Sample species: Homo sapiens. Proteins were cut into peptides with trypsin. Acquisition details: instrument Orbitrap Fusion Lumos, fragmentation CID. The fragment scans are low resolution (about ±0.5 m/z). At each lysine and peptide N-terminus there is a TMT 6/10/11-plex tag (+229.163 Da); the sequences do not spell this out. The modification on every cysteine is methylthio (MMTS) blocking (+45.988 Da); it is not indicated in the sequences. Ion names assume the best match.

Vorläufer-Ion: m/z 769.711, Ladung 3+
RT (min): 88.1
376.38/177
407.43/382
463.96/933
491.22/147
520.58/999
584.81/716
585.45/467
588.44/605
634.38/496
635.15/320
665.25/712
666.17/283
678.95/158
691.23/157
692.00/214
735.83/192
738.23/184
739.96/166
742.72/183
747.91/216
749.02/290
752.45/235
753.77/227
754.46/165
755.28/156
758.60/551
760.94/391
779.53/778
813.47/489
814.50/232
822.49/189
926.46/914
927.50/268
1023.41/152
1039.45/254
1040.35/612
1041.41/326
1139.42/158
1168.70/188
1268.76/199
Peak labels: 665.25: y5; 779.53: y6 +N; 1040.35: y8 +NF; 520.58: y8++; 1139.42: y9 +V; 1268.76: y10 +E; 747.91: y12++ +IL; 588.44: b3 +VMQ; 813.47: b5 +PQ; 407.43: b5++; 1039.45: b7 +IL; 1168.70: b8 +E; 584.81: b8++; 634.38: b9++ +V; 1023.41: y8-NH3; 463.96: y7++ or b6++; 691.23: y11++ or b10++; 926.46: y7 or b6; 666.17: y5 13C; 814.50: b5 13C; 1041.41: y8 13C
Proposed peptide: VMQPQILEVNFNPDCER
Posterior probability: 0.99
Elemental formula: C96[13C]4H160N25[15N]O30S3
Calculated mass: 2306.1060 Da
Explained intensity: 68%
Bonds covered: 7 of 16
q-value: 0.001
Neutral mass: 2306.111 Da